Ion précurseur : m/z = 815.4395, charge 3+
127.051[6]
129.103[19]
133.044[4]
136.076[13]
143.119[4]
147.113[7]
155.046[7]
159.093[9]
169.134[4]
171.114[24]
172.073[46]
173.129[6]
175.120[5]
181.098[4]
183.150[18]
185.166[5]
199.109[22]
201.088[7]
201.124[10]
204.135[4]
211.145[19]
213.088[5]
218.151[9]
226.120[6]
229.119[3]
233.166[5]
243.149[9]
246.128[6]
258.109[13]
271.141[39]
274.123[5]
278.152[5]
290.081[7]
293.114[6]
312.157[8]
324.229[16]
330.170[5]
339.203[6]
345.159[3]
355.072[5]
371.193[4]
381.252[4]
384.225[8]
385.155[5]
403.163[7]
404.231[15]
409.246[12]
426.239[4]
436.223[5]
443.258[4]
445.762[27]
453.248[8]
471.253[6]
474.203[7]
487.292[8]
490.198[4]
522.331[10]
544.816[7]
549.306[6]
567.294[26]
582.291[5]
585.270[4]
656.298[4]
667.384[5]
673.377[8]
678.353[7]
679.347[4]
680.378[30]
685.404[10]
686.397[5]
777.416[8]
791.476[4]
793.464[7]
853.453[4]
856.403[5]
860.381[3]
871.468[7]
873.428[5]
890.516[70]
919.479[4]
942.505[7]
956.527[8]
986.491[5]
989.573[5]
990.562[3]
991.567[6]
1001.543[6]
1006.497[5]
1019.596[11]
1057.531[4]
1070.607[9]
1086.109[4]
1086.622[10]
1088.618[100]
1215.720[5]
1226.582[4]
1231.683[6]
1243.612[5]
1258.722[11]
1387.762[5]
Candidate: GNVLSLEC(cam)IAEGLPTPIIYWAK
Estimated confidence: 99%
Molecular formula: C113H178N26O32S
Calculated mass: 2443.2821 Da
Precursor error: +5.9 ppm
Matched intensity: 75%
Bond coverage: 17 of 21
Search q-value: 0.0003
From protein: Neuronal cell adhesion molecule (NRCAM, Q92823)
Residues: 285-306
What each peak is: {"129.103": "y1-H2O", "133.044": "C(cam) immonium", "136.076": "Y immonium", "143.119": "int(GL-CO)", "147.113": "y1", "155.046": "b2-NH3", "159.093": "W immonium", "171.114": "int(GL)", "172.073": "b2", "181.098": "int(PT-H2O)", "183.150": "int(LP-CO)", "199.109": "int(PT)", "201.088": "int(AE)", "201.124": "y2-NH3", "211.145": "int(LP)", "218.151": "y2", "243.149": "a3", "246.128": "int(C(cam)I-CO)", "258.109": "int(AEG)", "271.141": "b3", "274.123": "int(C(cam)I)", "290.081": "int(EC(cam))", "312.157": "int(SLE-H2O)", "324.229": "int(PII)", "330.170": "int(SLE)", "345.159": "int(C(cam)IA)", "371.193": "int(IAEG)", "384.225": "b4", "385.155": "int(LEC(cam)-H2O)", "403.163": "int(LEC(cam))", "404.231": "y3", "409.246": "int(LPTP)", "445.762": "y7²⁺", "453.248": "b5-H2O", "471.253": "b5", "474.203": "int(EC(cam)IA)", "487.292": "int(PIIY)", "490.198": "int(SLEC(cam))", "522.331": "int(PTPII)", "544.816": "y9²⁺", "567.294": "y4", "673.377": "int(PIIYW)", "680.378": "y5", "793.464": "y6", "890.516": "y7", "986.491": "b9", "991.567": "y8", "1057.531": "b10", "1070.607": "y9-H2O", "1088.618": "y9", "1226.582": "b12-NH3", "1243.612": "b12", "1258.722": "y11", "1387.762": "y12"}

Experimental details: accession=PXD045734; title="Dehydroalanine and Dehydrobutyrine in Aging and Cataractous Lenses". Sample species: Homo sapiens. Lens regions homogenized and split into water-soluble, urea-soluble and urea-insoluble fractions; reduced, alkylated, trypsin-digested, STAGE-tip cleaned; nanoLC C18 90-min gradient, Q Exactive Plus, data-dependent HCD MS/MS. The sample: material: lens fiber cells; extract: urea-insoluble fraction; lens region: inner nucleus. Enzyme used for proteolysis: trypsin. How were the ions fragmented? By HCD.